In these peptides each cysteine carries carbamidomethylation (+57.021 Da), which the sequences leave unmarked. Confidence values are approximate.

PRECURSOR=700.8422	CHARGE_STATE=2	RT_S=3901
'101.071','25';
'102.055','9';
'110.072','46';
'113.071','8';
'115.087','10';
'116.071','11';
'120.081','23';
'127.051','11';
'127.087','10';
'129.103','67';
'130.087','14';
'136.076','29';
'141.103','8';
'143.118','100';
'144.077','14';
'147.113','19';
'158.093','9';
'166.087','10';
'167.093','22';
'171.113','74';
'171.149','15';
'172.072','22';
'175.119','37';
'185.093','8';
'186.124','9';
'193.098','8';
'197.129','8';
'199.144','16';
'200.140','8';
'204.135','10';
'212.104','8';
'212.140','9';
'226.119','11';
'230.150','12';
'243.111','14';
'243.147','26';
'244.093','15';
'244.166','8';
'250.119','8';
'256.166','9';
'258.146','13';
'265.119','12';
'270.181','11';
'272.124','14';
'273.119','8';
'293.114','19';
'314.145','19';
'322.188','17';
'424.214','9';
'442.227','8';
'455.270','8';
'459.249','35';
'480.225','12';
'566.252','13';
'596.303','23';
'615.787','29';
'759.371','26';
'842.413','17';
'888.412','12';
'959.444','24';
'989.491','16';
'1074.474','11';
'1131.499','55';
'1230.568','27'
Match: AVVGDAQ[Deamidated]YHHFR
Match confidence: 99%
Modifications: deamidation on Q7
Formula: C63H89N19O18
Monoisotopic mass: 1399.6633 Da
Cleavages seen: 10 of 11
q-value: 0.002
Fragment matches: 175.119 is y1 +R; 322.188 is y2 +F; 459.249 is y3 +H; 596.303 is y4 +H; 759.371 is y5 +Y; 888.412 is y6 +Q[Deamidated]; 959.444 is y7 +A; 480.225 is y7++; 1074.474 is y8 +D; 1131.499 is y9 +G; 566.252 is y9++; 1230.568 is y10 +V; 615.787 is y10++; 171.113 is b2 +AV; 270.181 is b3 +V; 442.227 is b5 +GD; 158.093 is y1-NH3; 424.214 is b5-H2O; 143.118 is a2; 171.149 is internal VV-CO; 199.144 is internal VV; 244.093 is internal GDA; 256.166 is internal VVG; 265.119 is internal Q[Deamidated]Y-CO; 272.124 is internal VGD; 293.114 is internal Q[Deamidated]Y; 110.072 is Imm-H; 120.081 is Imm-F; 136.076 is Imm-Y

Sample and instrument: The sample under study is from Homo sapiens. Conditions of this sample: material: skin stratum corneum (tape strip); clinical group: actinic keratosis lesion. Proteins were proteolysed with trypsin. Spectra were acquired by HCD fragmentation; the instrument was Q Exactive.